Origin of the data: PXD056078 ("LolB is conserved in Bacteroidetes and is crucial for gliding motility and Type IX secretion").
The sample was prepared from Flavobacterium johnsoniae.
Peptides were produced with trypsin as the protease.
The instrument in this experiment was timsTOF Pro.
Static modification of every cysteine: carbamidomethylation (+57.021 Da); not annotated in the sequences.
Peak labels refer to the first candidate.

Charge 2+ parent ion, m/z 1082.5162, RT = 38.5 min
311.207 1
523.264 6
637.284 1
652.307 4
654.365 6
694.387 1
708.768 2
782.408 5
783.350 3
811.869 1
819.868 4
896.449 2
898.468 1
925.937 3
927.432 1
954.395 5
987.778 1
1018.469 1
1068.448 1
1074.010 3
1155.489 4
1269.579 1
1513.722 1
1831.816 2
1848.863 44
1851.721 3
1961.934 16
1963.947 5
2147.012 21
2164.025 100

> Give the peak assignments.
523.264,y4
652.307,y5 +E
783.350,y6 +M
954.395,y8 +GN
1068.448,y9 +N
1155.489,y10 +S
819.868,y14^2+
1848.863,y16 +PI
1961.934,y17 +L
654.365,b6
782.408,b7 +Q
896.449,b8 +N
1831.816,y16-NH3
1074.010,parent-NH3^2+
2164.025,parent
694.387,internal PIQQNL

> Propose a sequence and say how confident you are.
{"AMLPIQQNLSNGNMEANYR": "99%"}

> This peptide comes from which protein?
Transporter (SAMN05444388_102590, A0A1M5JLB0), residues 292 to 310.

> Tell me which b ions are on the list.
b6, b7 and b8.